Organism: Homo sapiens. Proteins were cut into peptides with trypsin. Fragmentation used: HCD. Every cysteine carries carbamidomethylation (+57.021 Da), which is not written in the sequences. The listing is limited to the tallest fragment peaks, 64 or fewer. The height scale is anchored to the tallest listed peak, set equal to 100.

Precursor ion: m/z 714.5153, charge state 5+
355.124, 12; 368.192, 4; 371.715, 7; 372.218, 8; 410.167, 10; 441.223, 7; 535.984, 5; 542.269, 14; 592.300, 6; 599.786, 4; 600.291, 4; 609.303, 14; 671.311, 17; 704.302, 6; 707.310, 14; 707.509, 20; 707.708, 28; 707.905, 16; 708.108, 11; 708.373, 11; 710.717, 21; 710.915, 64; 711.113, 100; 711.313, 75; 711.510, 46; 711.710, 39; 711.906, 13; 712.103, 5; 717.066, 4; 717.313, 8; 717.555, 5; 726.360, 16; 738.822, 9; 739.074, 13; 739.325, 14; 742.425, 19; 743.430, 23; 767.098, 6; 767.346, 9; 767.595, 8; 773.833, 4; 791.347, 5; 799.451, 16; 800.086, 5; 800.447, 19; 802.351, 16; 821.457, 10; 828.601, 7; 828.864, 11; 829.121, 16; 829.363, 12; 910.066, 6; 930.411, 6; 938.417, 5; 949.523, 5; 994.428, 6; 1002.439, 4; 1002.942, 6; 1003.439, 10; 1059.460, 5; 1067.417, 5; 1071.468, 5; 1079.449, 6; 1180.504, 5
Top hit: QQDMISHDELMVHEETVKNDEEQMETHER selected as M+1
Match confidence: moderate
Could also be: QQDMISHDELMVHEETVKN[Deamidated]DEEQMETHER - very weak
Measured neutral mass: 3567.540 Da (M+1 peak)
Peak identities under the best match:
441.223	y3
542.269	y4
671.311	y5
802.351	y6
930.411	y7
1059.460	y8
1002.439	y16++
910.066	y22+++
355.124	b3-NH3
1067.417	b9-NH3
1180.504	b10-NH3
773.833	b13-H2O++
1002.942	b17-H2O++
1003.439	b17-NH3++
710.717	prec-H2O^5
710.915	prec-NH3^5
711.113	prec-NH3^5 isotope
711.313	prec-NH3^5 2nd isotope
711.510	prec-NH3^5 3rd isotope